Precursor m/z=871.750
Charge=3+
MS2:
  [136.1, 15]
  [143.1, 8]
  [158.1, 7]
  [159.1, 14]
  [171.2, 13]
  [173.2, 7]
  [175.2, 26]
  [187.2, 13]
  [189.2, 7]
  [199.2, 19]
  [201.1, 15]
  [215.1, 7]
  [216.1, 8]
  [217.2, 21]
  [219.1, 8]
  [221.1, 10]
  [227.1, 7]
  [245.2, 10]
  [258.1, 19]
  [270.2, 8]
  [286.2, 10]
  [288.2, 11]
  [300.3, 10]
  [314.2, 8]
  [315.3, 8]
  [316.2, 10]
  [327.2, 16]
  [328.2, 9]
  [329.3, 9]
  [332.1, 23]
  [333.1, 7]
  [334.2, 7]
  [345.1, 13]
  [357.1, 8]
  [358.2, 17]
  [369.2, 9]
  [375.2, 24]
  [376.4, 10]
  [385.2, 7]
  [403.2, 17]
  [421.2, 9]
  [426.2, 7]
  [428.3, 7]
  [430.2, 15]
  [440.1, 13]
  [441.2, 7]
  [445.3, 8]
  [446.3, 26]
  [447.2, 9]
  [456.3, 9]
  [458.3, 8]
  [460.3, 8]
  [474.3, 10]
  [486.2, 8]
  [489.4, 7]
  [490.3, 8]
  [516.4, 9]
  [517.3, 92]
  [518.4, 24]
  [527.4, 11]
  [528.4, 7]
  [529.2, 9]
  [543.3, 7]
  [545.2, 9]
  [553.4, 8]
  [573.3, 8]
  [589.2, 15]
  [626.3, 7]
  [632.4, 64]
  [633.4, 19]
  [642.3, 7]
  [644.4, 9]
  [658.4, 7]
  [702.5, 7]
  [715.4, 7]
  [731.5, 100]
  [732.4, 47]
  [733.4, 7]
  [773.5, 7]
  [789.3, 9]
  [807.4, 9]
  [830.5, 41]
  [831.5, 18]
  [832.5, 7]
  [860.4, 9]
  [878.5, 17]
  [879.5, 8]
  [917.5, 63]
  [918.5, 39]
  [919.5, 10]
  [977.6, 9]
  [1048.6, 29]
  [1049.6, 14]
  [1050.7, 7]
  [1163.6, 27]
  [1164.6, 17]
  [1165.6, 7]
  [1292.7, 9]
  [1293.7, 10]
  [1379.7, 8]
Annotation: 175.2 (y1), 288.2 (y2), 375.2 (y3), 446.3 (y4), 517.3 (y5), 632.4 (y6), 731.5 (y7), 830.5 (y8), 917.5 (y9), 1048.6 (y10), 1292.7 (y12), 1379.7 (y13), 221.1 (b2), 421.2 (b4), 807.4 (b8), 878.5 (b9), 977.6 (b10), 158.1 (y1-NH3), 270.2 (y2-H2O), 358.2 (y3-NH3), 428.3 (y4-H2O), 316.2 (b3-H2O), 403.2 (b4-H2O), 490.3 (b5-H2O), 860.4 (b9-H2O), 1163.6 (y11 or b12), 136.1 (immonium Y), 447.2 (y4 isotope), 518.4 (y5 isotope), 633.4 (y6 isotope), 732.4 (y7 isotope), 831.5 (y8 isotope), 879.5 (b9 isotope), 918.5 (y9 isotope), 1049.6 (y10 isotope)
Interpretation: YGISSLDAAVEGASEDMSVVDAASLR (confidence 0.99)
Share of listed intensity explained: 57%
Backbone bonds with an ion: 17 of 25
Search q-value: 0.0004
Precursor neutral mass: 2612.228 Da

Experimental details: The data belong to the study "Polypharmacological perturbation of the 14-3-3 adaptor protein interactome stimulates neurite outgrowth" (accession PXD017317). Derived from Rattus norvegicus. Recorded for this sample: material: cortical neuron lysate; time: 7 days in vitro; extract: GST-14-3-3 epsilon pull-down. Protein cleavage by trypsin. The spectra were recorded on Orbitrap Fusion. Fragment tolerance: 0.5 m/z.